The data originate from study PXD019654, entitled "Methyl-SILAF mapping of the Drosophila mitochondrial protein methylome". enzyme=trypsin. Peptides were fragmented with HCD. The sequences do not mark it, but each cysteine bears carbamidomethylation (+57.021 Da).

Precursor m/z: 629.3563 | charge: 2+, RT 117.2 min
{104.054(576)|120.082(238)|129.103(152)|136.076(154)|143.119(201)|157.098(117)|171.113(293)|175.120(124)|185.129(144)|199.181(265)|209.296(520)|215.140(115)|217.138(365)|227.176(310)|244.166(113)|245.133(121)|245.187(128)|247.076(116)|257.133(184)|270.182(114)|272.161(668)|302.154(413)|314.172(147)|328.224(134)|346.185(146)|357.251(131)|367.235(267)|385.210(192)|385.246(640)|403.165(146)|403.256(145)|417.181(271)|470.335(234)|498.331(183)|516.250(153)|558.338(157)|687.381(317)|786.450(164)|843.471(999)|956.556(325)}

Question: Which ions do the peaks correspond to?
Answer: 175.120 = y1; 346.185 = y3; 558.338 = y5; 687.381 = y6; 786.450 = y7; 843.471 = y8; 956.556 = y9; 171.113 = b2; 302.154 = b3; 143.119 = a2; 270.182 = int. IGV; 104.054 = imm. M

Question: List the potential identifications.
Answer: GLMIGVELVGNR
Est. probability: 0.99
Alternatives: n/a

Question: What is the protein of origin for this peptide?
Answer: Alanine--glyoxylate aminotransferase 2, mitochondrial (Dmel\CG11241, A8E6R2), residues 430 to 441 (shared; other genes: 1).

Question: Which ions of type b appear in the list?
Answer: b2 and b3.

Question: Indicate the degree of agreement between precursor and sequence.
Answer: The m/z should be 629.3528 in theory, so the error is +5.5 ppm.